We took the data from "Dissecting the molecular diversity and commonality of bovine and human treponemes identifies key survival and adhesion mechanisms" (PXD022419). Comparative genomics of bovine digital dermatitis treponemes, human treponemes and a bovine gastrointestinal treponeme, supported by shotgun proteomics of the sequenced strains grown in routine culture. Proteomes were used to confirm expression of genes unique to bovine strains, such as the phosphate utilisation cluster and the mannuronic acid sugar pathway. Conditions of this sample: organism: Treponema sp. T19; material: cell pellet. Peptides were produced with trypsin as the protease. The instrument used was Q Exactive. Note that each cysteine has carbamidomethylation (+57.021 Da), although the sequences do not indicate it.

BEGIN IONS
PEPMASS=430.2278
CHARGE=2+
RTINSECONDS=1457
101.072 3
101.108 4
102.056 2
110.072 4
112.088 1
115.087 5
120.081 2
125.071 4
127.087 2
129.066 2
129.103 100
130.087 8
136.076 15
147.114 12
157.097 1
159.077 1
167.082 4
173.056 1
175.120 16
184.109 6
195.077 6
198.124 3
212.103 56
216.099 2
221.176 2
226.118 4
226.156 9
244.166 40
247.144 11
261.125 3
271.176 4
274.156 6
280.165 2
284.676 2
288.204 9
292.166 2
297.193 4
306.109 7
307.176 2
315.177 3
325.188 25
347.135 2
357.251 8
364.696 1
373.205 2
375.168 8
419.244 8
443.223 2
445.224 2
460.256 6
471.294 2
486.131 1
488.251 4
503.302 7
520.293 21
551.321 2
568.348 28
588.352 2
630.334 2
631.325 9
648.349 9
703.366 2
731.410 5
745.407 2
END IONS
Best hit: NPQTMIR
Estimated probability: 99%
Molecular formula: C35H62N12O11S; Calculated mass: 858.4382 Da; From protein: Tetratricopeptide repeat protein (HMPREF9195_01584, A0AA87NQ19); Measured neutral mass: 858.441 Da; Order taken from the database: none
Assignments: 101.072 immonium Q; 112.088 immonium R-NH3; 175.120 y1; 184.109 a2; 195.077 b2-NH3; 212.103 b2; 271.176 y2-NH3; 288.204 y2; 364.696 y6-NH3++; 373.205 y6++; 419.244 y3; 520.293 y4; 631.325 y5-NH3; 648.349 y5; 745.407 y6
Another precursor seems to contribute: KYPNLPK (2+, m/z 430.26): 147.114 y1; 244.166 y2; 292.166 b2; 357.251 y3; 471.294 y4; 568.348 y5; 731.410 y6